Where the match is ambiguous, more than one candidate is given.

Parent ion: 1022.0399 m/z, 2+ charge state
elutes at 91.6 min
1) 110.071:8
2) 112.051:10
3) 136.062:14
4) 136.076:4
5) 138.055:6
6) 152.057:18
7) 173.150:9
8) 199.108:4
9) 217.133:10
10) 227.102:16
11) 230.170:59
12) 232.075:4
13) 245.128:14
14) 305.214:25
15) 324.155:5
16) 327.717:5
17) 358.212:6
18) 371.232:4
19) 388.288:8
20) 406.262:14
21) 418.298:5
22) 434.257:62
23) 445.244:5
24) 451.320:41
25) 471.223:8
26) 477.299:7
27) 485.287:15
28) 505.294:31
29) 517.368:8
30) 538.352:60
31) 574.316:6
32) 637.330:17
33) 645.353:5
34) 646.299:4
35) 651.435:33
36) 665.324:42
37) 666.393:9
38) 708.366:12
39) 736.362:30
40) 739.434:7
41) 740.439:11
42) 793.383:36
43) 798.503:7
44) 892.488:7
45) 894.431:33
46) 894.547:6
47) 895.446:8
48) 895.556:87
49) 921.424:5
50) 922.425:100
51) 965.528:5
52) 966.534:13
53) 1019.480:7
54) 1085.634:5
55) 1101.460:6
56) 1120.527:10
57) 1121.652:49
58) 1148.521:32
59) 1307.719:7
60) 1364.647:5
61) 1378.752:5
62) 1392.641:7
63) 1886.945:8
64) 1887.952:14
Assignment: (+304.21)-EAC(+57.02)AGEPEPFLSK(+304.21) - 99%
Mods: a TMTpro tag on the N-terminus, carbamidomethylation on C3 and a TMTpro tag on K13
Formula: C78[13C]14H145N17[15N]4O28S
Monoisotopic mass: 2042.0640 Da
Explained intensity: 74%
Bond coverage: 12 of 12
Neutral mass: 2042.065 Da
Fragment ions: {"EP-CO internal": 199.108, "PF-CO internal": 217.133, "EP internal": 227.102, "AC(+57.02) internal": 232.075, "PF internal": 245.128, "intact tag": 305.214, "PEP internal": 324.155, "PFL internal": 358.212, "a1": 406.262, "b1": 434.257, "PFLS internal": 445.244, "y1": 451.320, "PEPF internal": 471.223, "a2": 477.299, "b2": 505.294, "y2": 538.352, "a3": 637.330, "y9-H2O++": 645.353, "y3": 651.435, "b3": 665.324, "a4": 708.366, "b4": 736.362, "b5": 793.383, "y4": 798.503, "a6": 894.431, "y5": 895.556, "b6": 922.425, "b7": 1019.480, "a8": 1120.527, "y7": 1121.652, "b8": 1148.521, "y9": 1307.719, "a10": 1364.647, "y10": 1378.752, "b10": 1392.641}

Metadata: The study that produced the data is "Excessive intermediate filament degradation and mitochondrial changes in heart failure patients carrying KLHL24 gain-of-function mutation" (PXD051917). Organism: Homo sapiens. The sample was digested using trypsin. Instrument: Orbitrap Exploris 480, HCD.